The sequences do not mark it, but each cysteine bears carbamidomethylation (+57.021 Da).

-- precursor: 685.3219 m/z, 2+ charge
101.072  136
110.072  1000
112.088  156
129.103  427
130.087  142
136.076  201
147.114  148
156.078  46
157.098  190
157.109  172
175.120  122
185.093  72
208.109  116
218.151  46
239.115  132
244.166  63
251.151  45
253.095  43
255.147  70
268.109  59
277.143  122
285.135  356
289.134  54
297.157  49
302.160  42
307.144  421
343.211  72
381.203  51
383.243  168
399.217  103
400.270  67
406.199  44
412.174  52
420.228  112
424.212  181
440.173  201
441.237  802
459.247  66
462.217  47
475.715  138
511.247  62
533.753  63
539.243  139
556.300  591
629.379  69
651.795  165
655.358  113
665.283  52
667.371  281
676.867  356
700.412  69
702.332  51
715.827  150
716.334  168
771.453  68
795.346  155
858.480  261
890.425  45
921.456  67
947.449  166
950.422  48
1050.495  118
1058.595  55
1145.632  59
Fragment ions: y1+ at 147.114, y2+ at 307.144, y3+ at 420.228, y8+ at 947.449, b2+ at 185.093, b9+ at 950.422, b9++ at 475.715, y1-H2O+ at 129.103, y1-NH3+ at 130.087, y2-H2O+ at 289.134, y9-H2O++ at 533.753, b8-H2O+ at 795.346, a2+ at 157.098, imm(H) at 110.072
Matches:
1. SPTHTMSAHLCK [0.90]
Molecular formula: C56H92N18O18S2
Mass error: +1.0 ppm
Share of listed intensity explained: 32%
Backbone bonds with an ion: 5 of 11
Protein match: Uncharacterized protein (NCU11338, A7UWV3)
Location: 2-13
Protein's organism: Neurospora crassa
Observed mass: 1368.629 Da

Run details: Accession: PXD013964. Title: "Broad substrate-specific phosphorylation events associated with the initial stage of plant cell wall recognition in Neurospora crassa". Species of origin: Neurospora crassa. Proteolysis was carried out with trypsin. MS used: Q Exactive.